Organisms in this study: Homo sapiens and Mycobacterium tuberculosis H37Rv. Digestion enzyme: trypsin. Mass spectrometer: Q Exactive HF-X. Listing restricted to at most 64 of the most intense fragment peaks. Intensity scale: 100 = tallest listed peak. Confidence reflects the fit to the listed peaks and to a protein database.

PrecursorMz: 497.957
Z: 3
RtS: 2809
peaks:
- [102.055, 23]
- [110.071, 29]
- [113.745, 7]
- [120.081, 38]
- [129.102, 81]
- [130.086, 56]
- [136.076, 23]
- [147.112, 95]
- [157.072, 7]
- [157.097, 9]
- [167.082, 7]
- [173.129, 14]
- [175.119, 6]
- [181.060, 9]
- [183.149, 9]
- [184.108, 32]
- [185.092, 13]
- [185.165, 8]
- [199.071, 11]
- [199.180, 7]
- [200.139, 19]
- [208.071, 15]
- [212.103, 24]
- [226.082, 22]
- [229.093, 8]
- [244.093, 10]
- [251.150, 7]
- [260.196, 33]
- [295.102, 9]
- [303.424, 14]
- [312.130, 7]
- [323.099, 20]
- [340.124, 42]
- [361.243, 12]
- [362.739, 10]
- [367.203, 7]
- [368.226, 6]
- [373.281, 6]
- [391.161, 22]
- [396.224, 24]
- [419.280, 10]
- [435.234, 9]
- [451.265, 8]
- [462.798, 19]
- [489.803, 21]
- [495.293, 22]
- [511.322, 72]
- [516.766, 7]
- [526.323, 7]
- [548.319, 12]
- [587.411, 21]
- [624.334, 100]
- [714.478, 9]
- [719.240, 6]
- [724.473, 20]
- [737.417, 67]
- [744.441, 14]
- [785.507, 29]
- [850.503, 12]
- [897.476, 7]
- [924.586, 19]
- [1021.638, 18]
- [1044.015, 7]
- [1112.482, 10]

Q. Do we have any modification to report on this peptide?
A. The answer is no.

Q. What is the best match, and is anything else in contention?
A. ENNLPSLHLITIK [99%]

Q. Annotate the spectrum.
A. 102.055 (a1); 110.071 (Imm-H); 129.102 (y1-18); 130.086 (y1-17); 147.112 (y1); 226.082 (b2-18); 244.093 (b2); 260.196 (y2); 340.124 (b3-18); 361.243 (y3); 362.739 (y6^2); 419.280 (y7^2); 435.234 (int. PSLH); 451.265 (int. SLHL); 462.798 (y8^2); 511.322 (y9^2); 548.319 (int. PSLHL); 587.411 (y5); 724.473 (y6); 924.586 (y8); 1021.638 (y9)

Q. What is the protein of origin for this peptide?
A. Protocadherin-12 (PCDH12, Q9NPG4, Homo sapiens), residues 471 to 483.